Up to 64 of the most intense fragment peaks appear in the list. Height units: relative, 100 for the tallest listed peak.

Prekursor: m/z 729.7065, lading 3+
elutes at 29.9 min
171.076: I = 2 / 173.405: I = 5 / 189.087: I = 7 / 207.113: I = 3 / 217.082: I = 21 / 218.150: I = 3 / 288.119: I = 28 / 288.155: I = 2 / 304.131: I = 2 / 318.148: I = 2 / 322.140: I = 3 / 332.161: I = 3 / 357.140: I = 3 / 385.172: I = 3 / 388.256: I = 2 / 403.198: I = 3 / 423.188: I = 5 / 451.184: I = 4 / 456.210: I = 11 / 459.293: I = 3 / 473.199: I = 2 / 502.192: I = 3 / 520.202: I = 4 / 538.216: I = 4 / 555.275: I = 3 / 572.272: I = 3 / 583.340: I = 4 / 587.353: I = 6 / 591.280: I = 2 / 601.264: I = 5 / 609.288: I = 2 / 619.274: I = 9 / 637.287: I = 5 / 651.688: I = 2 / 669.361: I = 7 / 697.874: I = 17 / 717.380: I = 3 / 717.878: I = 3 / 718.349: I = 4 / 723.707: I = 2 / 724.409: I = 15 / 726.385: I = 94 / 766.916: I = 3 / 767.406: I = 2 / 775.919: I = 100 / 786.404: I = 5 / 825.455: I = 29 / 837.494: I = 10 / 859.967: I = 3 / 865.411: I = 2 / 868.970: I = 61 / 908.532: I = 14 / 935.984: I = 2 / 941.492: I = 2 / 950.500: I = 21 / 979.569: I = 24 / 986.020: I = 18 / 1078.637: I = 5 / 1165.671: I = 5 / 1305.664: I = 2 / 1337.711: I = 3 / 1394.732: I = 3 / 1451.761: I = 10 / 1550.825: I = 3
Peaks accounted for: 218.150 -> y_2 +AK; 388.256 -> y_4 +GL; 459.293 -> y_5 +A; 587.353 -> y_6 +Q; 724.409 -> y_7 +H; 837.494 -> y_8 +L; 908.532 -> y_9 +A; 979.569 -> y_10 +A; 1078.637 -> y_11 +V; 1165.671 -> y_12 +S; 583.340 -> y_12^2+; 1337.711 -> y_14 +GD; 669.361 -> y_14^2+; 1394.732 -> y_15 +G; 697.874 -> y_15^2+; 1451.761 -> y_16 +G; 726.385 -> y_16^2+; 1550.825 -> y_17 +V; 775.919 -> y_17^2+; 825.455 -> y_18^2+ +V; 868.970 -> y_19^2+ +S; 950.500 -> y_20^2+ +Y; 986.020 -> y_21^2+ +A; 217.082 -> b_2 +SE; 288.119 -> b_3 +A; 451.184 -> b_4 +Y; 538.216 -> b_5 +S; 637.287 -> b_6 +V; 717.380 -> y_16-H2O^2+; 717.878 -> y_16-NH3^2+; 766.916 -> y_17-H2O^2+; 767.406 -> y_17-NH3^2+; 859.967 -> y_19-H2O^2+; 941.492 -> y_20-H2O^2+; 520.202 -> b_5-H2O; 619.274 -> b_6-H2O; 189.087 -> a_2; 423.188 -> a_4; 609.288 -> a_6; 723.707 -> precursor-H2O^3+; 304.131 -> internal AYS-H2O; 322.140 -> internal AYS
Putative peptide: SEAYSVVGGGDSVAALHQAGLAK
Match confidence: 99%
Formula: C94H151N27O33
Monoisotopic mass: 2186.0968 Da
Precursor error: +0.4 ppm
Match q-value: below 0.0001
Protein match: Phosphoglycerate kinase (pgk, A0A0D8FUS2)
Species: Ferrimicrobium acidiphilum
Precursor neutral mass: 2186.098 Da
Order not fixed by the main ion series: S1-E2, G10-D11, G20-L21, A22-K23

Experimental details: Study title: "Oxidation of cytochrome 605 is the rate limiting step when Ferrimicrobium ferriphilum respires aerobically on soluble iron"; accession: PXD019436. Sample organism: Ferrimicrobium acidiphilum DSM 19497. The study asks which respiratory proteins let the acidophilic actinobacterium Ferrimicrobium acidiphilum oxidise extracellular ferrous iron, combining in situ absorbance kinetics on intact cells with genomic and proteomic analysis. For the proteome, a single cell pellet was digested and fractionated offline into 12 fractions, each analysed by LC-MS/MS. Cells lysed in 1% SDS with sonication, reduced with TCEP, alkylated with iodoacetamide, chloroform-methanol precipitated, trypsin digested, SepPak cleaned, basic reverse phase fractionated into 12 fractions; nano C18 LC on Orbitrap Fusion, DDA HCD. The sample: strain: DSM 19497; material: cells. Digestion protease: trypsin. The peptide ions were fragmented by HCD; the mass spectrometer was Orbitrap Fusion.